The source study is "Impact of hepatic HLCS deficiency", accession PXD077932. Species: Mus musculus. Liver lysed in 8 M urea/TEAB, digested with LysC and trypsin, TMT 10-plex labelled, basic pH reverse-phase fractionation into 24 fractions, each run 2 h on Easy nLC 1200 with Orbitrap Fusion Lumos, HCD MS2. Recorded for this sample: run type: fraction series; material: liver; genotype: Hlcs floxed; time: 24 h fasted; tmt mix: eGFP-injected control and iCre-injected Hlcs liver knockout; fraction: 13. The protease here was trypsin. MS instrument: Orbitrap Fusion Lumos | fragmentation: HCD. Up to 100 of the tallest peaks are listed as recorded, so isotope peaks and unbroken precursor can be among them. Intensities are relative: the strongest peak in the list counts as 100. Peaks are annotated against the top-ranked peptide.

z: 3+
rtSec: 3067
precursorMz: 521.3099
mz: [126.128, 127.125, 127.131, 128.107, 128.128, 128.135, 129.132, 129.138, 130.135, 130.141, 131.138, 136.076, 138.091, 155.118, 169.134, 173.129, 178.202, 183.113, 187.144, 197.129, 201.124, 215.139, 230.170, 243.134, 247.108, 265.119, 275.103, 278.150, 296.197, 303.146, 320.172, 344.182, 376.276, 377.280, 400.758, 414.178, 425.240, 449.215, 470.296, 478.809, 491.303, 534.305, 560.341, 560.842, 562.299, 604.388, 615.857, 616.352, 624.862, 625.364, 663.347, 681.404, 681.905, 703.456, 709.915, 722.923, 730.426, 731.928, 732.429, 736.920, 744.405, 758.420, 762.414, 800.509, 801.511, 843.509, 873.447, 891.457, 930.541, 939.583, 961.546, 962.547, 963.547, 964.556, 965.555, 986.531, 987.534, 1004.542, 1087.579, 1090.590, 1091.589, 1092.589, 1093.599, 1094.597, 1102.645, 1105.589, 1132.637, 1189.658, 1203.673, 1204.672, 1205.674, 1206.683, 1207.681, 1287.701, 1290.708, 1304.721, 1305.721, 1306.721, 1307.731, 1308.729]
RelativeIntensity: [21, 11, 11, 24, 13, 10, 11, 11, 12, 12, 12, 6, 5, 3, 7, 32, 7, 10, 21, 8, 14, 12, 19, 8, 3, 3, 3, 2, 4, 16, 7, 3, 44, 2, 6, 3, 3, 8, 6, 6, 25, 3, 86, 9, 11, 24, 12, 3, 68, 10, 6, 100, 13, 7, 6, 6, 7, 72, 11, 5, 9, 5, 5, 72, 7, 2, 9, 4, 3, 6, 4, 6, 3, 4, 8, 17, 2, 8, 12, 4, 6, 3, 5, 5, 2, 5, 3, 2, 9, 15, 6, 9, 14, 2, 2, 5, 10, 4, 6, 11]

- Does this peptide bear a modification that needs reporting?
  Yes. Modification entry: a TMT 6/10/11-plex tag on K11.

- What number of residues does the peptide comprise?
  Residues: 11.

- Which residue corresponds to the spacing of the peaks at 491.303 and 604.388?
  The observed gap, 113.085, agrees with the residue mass of leucine or isoleucine (L/I), 113.084.

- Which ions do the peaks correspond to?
  126.128 reporter ion | 127.125 reporter ion | 127.131 reporter ion | 128.128 reporter ion | 128.135 reporter ion | 129.132 reporter ion | 129.138 reporter ion | 130.135 reporter ion | 130.141 reporter ion | 131.138 reporter ion | 136.076 imm Y | 169.134 internal PV-CO | 173.129 a2 | 183.113 b2-H2O | 187.144 internal TL-CO | 197.129 internal PV | 201.124 b2 | 215.139 internal TL | 230.170 whole tag | 243.134 internal LE | 296.197 b3-H2O | 320.172 internal YR | 344.182 internal TLE | 376.276 y1 | 377.280 y1+i | 400.758 y5(2+) | 425.240 b4-H2O | 449.215 internal EYR | 470.296 y6-NH3(2+) | 478.809 y6(2+) | 491.303 y2 | 560.341 y7(2+) | 560.842 y7(2+)+i | 562.299 internal LEYR | 604.388 y3 | 615.857 y8-H2O(2+) | 616.352 y8-H2O(2+)+i | 624.862 y8(2+) | 625.364 y8(2+)+i | 681.404 y9(2+) | 681.905 y9(2+)+i | 703.456 y4 | 722.923 y10-H2O(2+) | 731.928 y10(2+) | 732.429 y10(2+)+i | 744.405 b6-H2O | 762.414 b6 | 800.509 y5 | 801.511 y5+i | 939.583 y6-NH3 | 1102.645 y7-NH3

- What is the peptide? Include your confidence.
  VTLEYRPVIDK[TMT6plex], near certain, 99%